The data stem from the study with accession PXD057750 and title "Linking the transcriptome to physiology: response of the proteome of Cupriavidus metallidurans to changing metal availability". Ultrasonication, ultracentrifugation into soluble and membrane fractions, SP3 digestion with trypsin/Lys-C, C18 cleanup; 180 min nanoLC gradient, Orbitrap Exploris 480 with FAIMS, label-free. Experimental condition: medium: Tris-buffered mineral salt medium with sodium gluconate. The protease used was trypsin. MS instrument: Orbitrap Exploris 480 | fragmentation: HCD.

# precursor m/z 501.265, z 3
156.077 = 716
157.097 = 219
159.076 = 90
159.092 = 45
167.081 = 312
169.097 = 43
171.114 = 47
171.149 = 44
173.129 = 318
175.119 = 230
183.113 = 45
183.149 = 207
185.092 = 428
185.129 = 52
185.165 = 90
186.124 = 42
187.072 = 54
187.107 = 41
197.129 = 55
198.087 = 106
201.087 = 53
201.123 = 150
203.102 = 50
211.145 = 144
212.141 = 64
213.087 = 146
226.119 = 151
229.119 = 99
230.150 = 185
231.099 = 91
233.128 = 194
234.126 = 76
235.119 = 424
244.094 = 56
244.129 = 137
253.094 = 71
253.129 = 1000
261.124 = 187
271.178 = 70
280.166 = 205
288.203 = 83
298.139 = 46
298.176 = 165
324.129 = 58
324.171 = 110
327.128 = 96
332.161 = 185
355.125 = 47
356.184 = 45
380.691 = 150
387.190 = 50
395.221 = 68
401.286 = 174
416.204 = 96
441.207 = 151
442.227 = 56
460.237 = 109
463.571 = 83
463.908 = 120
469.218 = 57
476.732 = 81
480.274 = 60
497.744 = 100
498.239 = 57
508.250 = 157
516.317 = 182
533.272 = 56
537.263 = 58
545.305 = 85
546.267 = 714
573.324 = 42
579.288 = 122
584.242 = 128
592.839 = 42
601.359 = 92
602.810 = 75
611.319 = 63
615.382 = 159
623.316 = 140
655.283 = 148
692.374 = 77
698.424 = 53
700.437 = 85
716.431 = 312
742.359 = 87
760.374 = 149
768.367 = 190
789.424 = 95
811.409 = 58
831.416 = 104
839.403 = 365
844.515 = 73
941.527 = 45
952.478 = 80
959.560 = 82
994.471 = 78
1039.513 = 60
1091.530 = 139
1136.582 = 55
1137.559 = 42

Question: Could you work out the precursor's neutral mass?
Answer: It is 1500.773 Da, since (m/z − 1.00728) × 3 gives that value.

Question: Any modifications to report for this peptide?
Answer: No modifications to list.

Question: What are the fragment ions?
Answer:
ion	m/z
y1 +H	156.077
y2 +P	253.129
y3 +A	324.171
y6 +DAL	623.316
y7 +H	760.374
y7(2+)	380.691
y8 +A	831.416
y8(2+)	416.204
y9 +Y	994.471
y10 +P	1091.530
y10(2+)	546.267
y11(2+) +L	602.810
y13(3+) +PS	463.571
b2 +LP	211.145
b3 +S	298.176
b10(2+)	533.272
y2-H2O	235.119
y7-H2O	742.359
y10-H2O(2+)	537.263
b3-H2O	280.166
a2	183.149
int. AHD	324.129
int. PYA	332.161
int. PYAH	469.218
int. PYAHDA	655.283
y13(3+) iso1	463.908

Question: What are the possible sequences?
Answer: LPSLPYAHDALAPH
How sure: 0.99